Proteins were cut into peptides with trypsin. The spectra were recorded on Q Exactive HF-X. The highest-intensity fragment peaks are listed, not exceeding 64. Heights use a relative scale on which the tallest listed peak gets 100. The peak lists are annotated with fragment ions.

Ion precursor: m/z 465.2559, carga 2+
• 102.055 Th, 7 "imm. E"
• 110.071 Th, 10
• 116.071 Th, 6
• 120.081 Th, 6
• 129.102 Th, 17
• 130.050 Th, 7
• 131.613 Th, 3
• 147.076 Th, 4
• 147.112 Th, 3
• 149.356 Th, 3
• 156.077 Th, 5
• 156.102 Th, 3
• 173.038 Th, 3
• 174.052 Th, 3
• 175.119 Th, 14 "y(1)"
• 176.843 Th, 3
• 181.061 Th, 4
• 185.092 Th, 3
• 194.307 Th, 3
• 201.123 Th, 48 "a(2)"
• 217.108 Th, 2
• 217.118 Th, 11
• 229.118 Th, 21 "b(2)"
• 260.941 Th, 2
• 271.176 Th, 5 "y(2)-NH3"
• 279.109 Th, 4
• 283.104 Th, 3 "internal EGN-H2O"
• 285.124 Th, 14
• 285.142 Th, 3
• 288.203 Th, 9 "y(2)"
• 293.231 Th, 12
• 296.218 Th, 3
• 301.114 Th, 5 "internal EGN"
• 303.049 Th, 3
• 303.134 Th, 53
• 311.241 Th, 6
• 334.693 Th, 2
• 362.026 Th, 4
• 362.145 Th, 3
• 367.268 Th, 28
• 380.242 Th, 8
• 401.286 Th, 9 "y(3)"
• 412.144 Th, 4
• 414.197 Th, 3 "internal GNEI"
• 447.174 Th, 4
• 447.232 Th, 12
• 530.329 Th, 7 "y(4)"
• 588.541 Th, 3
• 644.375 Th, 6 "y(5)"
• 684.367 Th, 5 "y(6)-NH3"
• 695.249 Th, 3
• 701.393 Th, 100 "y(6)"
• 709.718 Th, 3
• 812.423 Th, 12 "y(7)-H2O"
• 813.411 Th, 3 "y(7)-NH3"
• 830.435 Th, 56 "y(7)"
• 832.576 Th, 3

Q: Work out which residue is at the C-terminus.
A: Arginine [R].

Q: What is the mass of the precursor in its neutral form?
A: First m/z − 1.00728, then × 2: 928.497 Da.

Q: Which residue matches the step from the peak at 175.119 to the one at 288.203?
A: The gap equals 113.084 and corresponds to leucine or isoleucine (L/I), which has a residue mass of 113.084.

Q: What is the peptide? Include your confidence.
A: VEGNEIIR, probability 0.99

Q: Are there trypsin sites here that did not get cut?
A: It has none.